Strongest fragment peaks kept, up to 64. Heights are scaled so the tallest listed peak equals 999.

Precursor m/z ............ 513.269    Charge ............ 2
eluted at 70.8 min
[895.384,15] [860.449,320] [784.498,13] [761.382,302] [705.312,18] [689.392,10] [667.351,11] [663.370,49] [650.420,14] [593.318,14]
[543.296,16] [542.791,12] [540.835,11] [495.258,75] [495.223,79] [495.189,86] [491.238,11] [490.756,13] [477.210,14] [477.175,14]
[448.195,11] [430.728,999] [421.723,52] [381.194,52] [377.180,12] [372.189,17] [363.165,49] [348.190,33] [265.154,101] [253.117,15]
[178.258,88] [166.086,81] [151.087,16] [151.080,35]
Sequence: QAYPTTVVF [probable, 90%]
Modified residues: none | Bonds covered: 3 of 8 | Species: Homo sapiens | Precursor neutral mass: 1024.523 Da
Peak labels: 860.449 (b8), 761.382 (b7), 265.154 (y2), 166.086 (y1), 663.370 (y6), 363.165 (b3)

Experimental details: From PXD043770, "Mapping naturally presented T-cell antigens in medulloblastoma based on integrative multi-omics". Species sampled: Homo sapiens. Recorded for this sample: material: brain tumor tissue; clinical group: medulloblastoma; extract: HLA class I immunoprecipitation (W6/32). The peptides were measured without protease digestion. Acquisition: CID on Orbitrap Fusion Lumos.